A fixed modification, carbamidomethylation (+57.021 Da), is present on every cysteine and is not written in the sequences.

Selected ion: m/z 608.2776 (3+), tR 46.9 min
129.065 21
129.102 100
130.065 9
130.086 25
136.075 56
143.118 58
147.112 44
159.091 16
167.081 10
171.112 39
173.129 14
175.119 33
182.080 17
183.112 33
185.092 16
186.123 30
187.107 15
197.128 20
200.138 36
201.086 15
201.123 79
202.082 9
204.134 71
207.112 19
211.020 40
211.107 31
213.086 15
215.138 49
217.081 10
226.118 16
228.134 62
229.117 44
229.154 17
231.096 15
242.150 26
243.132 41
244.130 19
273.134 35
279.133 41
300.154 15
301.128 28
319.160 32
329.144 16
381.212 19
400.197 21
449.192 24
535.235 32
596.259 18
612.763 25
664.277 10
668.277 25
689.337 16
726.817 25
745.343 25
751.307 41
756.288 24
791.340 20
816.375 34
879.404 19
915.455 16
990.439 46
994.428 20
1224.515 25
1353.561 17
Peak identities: 129.10 [y1-H2O] | 204.13 [y2] | 147.11 [y1] | 751.31 [y7] | 319.16 [y3] | 535.24 [y5] | 186.12 [y2-H2O] | 242.15 [b3] | 726.82 [y13^2] | 1224.52 [y11] | 130.09 [y1-NH3] | 612.76 [y11^2] | 668.28 [y12-H2O^2] | 129.07 [b2] | 994.43 [y9] | 791.34 [y14^2] | 879.40 [y8] | 1353.56 [y12] | 300.15 [int. GLE] | 187.11 [y2-NH3] | 664.28 [y6]
Interpretation: AGLEVETEDKSESEDGK [near certain]
Mods: none
Elemental formula: C73H119N19O35
Monoisotopic mass: 1821.8116 Da
Error: -0.3 ppm
Explained intensity: 35%
Backbone bonds with an ion: 13 of 16
Taxon: Danio rerio
Neutral mass: 1821.811 Da
Residues whose order the peaks leave open: A1-G2, T7-E8, S13-E14

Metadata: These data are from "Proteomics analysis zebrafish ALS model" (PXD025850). The material is from Danio rerio. The sample: material: whole larvae; time: 6 days post fertilization. The proteins underwent trypsin digestion. Instrument of acquisition: Q Exactive.